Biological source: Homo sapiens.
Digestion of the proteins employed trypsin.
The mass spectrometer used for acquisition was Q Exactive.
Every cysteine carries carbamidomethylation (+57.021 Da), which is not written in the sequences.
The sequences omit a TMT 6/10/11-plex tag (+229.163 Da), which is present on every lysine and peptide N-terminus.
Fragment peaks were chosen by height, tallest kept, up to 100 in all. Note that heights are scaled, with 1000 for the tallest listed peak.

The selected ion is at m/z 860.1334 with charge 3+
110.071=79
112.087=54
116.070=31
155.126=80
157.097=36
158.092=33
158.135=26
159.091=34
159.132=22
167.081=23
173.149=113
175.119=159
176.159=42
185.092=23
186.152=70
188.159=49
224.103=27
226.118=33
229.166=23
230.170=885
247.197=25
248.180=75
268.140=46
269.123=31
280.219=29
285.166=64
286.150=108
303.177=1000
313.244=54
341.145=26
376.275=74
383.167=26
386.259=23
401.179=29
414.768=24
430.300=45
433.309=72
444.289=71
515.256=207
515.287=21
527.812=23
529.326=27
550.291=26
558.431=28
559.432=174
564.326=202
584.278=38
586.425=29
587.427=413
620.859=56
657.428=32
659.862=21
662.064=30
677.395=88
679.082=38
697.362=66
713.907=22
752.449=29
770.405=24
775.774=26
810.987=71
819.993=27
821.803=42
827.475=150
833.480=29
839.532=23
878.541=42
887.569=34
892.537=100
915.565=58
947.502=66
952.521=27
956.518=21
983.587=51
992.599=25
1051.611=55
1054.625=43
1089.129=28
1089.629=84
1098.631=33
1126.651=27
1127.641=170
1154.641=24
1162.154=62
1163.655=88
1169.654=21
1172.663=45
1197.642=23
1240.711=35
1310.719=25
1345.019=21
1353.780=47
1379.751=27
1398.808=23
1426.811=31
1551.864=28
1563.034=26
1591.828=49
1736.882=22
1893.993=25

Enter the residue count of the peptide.
A total of 16 residues.

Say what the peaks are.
[(175.119, "y1 +R"), (303.177, "y2 +Q"), (515.256, "y4 +PD"), (587.427, "b1 +K"), (386.259, "b3++ +PS"), (414.768, "b4++ +G"), (915.565, "b5 +S"), (1127.641, "b7 +PD"), (564.326, "b7++"), (1426.811, "b9 +LW"), (713.907, "b9++"), (892.537, "b10++ +K"), (158.092, "y1-NH3"), (285.166, "y2-H2O"), (286.150, "y2-NH3"), (401.179, "y3-NH3"), (584.278, "y5-H3PO4"), (697.362, "y6-H3PO4"), (1054.625, "y7-H3PO4"), (527.812, "y7-H3PO4++"), (1353.780, "y9-H3PO4"), (677.395, "y9-H3PO4++"), (1893.993, "y15-H3PO4"), (947.502, "y15-H3PO4++"), (983.587, "b12-H3PO4++"), (1089.629, "b14-H3PO4++"), (559.432, "a1"), (887.569, "a5"), (1398.808, "a9"), (827.475, "p-H3PO4+++"), (157.097, "int. PS-CO"), (167.081, "int. PS-H2O"), (185.092, "int. PS"), (341.145, "int. PDQ"), (657.428, "int. LWK"), (112.087, "imm. R-NH3"), (159.091, "imm. W"), (230.170, "whole tag")]

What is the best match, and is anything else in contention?
KPSGSPDLWKLS[Phospho]PDQR
Confidence: 90%

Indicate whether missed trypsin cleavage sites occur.
n = 1; after K10.

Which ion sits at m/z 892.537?
The m/z 892.537 peak is b10++, meaning the first 10 residues (KPSGSPDLWK), charge 2+.

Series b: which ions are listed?
b1, b3, b4, b5, b7, b9 and b10.

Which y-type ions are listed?
y1, y2 and y4.